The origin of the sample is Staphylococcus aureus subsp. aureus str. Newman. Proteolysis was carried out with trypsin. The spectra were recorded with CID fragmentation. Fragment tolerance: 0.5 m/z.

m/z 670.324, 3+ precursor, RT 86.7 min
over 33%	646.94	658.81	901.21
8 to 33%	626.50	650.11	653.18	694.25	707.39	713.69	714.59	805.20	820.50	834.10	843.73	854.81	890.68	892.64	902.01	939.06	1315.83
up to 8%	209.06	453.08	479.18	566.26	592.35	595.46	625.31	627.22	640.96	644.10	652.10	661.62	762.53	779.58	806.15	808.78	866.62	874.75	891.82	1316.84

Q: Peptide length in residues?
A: It contains 17 residues.

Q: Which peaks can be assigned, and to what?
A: y5 (592.35); y6 +D (707.39); y7 +L (820.50); y11 (1315.83); y11(2+) (658.81); y14(2+) +EIQ (843.73); y15(2+) +D (901.21); y16(3+) +H (646.94); b2 +AH (209.06); b4 +DE (453.08); b5 +I (566.26); b6 +Q (694.25); b10(2+) (595.46); b11(2+) +L (652.10); b15(2+) (866.62); y12-H2O(2+) or y12-NH3(2+) (713.69); y11 13C (1316.84)

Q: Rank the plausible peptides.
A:
1. AHDEIQPFNHLDLNSMK (prob. 99%)